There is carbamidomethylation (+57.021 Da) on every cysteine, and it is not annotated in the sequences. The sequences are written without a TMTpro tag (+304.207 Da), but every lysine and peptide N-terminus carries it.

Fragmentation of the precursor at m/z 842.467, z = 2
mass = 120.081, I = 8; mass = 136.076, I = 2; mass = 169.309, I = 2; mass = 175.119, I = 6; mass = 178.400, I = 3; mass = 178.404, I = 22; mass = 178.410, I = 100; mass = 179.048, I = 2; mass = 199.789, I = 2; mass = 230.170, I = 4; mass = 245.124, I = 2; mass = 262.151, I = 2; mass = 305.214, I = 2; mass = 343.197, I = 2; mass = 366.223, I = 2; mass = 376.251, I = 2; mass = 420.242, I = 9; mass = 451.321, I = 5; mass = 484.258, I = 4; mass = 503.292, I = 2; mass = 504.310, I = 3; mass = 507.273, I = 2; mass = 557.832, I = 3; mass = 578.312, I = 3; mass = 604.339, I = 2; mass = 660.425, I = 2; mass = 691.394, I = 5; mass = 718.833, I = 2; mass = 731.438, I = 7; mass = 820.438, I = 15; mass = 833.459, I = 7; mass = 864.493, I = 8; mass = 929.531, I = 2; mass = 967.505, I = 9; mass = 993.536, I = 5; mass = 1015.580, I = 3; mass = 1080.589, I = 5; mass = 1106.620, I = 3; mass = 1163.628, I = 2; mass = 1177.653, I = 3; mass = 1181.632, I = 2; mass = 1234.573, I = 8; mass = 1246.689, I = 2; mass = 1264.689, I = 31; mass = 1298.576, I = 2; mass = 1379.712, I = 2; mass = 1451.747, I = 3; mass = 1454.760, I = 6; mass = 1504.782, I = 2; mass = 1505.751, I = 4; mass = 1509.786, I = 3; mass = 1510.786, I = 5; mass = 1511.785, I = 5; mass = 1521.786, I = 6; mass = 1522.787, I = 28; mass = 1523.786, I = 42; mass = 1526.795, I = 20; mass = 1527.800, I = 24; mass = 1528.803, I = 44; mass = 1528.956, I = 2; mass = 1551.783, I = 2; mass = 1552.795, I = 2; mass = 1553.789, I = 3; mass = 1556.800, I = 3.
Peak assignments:
imm(F): 120.081
y_1: 175.119
y_2-NH3: 245.124
y_2: 262.151
whole tag: 305.214
internal-LTQ: 343.197
b_1: 420.242
y_4: 503.292
b_2: 507.273
b_3: 578.312
y_5: 604.339
b_4: 691.394
b_5: 820.438
precursor-H2O++: 833.459
y_7: 864.493
b_6: 967.505
y_8: 993.536
b_7: 1080.589
y_9: 1106.620
b_8-H2O: 1163.628
y_10: 1177.653
b_8: 1181.632
y_11-H2O: 1246.689
y_11: 1264.689
Sequence: DSALEFLTQLSR (prob. 99%)
Modifications: only the fixed ones; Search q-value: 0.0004; Protein: Integrator complex assembly factor BRAT1 (BRAT1, Q6PJG6); Organism: Homo sapiens; Order not fixed by the main ion series: Q9-L10

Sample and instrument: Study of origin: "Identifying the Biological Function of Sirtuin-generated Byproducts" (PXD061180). Sample origin: Homo sapiens. Experimental condition: strain: HCT116; material: cell lysate; extract: soluble fraction after 48-58 °C heat gradient; multiplexed treatments: water control, O-acetyl-ADP-ribose, ADP-ribose, nicotinamide, NAD, AMP (1 mM each). The digest was prepared with trypsin. Spectra were recorded on Orbitrap Fusion Lumos using HCD fragmentation.